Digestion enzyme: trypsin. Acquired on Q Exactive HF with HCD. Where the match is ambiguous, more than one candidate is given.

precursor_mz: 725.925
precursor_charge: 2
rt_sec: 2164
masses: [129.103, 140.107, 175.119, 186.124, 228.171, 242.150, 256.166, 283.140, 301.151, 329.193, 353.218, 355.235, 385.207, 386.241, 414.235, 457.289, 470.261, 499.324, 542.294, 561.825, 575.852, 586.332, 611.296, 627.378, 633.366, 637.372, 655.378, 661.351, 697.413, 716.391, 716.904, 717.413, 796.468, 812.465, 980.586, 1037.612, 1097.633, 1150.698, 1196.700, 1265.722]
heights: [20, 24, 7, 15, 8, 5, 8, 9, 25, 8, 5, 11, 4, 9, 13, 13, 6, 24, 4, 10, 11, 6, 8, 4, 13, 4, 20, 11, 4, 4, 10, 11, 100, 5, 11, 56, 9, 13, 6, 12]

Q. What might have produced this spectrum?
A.
1. GKDIGK[Propionyl]PIEKGPR (0.90)

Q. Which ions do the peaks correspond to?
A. 796.47: y7; 1037.61: y9; 301.15: b3; 655.38: b6; 186.12: b2; 414.24: b4; 1150.70: y10; 633.37: y11++; 457.29: y4; 1265.72: y11; 575.85: y10++; 980.59: y8; 355.24: int IGK[Propionyl]; 717.41: precursor-NH3++; 561.83: b10++; 283.14: b3-H2O; 386.24: a4; 329.19: y3; 175.12: y1; 470.26: int DIGK[Propionyl]; 586.33: y5; 242.15: int GK[Propionyl]; 637.37: b6-H2O; 697.41: y12++

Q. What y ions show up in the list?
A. y1, y3, y4, y5, y7, y8, y9, y10, y11 and y12.

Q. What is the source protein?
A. Endothelial differentiation-related factor 1 (EDF1, O60869), residues 134 to 146.

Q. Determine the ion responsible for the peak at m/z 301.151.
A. You are looking at b3 at m/z 301.151, which corresponds to the first 3 residues (GKD), charge 1+.